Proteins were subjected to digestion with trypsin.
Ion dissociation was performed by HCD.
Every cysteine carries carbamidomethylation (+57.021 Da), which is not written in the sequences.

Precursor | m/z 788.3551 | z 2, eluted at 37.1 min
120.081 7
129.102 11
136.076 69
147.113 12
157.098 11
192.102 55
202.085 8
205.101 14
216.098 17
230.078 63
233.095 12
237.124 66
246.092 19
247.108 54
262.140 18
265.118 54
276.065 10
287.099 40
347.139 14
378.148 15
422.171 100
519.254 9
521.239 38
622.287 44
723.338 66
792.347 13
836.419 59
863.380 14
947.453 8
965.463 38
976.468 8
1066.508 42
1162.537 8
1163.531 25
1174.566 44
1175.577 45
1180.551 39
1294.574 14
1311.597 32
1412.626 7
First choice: YTMNTELTTVCDK (prob. 0.99)
Formula: C65H106N16O25S2
Monoisotopic mass: 1574.6956 Da
Precursor error: +0.0 ppm
Matched intensity: 73%
Backbone bonds with an ion: 11 of 12
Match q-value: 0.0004
Ion assignments: y1-H2O 129.102, Y immonium 136.076, y1 147.113, int TM-CO 205.101, int NT 216.098, int TM 233.095, a2 237.124, int MN 246.092, b2-H2O 247.108, y2 262.140, b2 265.118, int CD 276.065, int TMN 347.139, b3-H2O 378.148, y3 422.171, y4 521.239, y5 622.287, y6 723.338, y7 836.419, y8-H2O 947.453, y8 965.463, y9 1066.508, y10-H2O 1162.537, y10-NH3 1163.531, y10 1180.551, y11-NH3 1294.574, y11 1311.597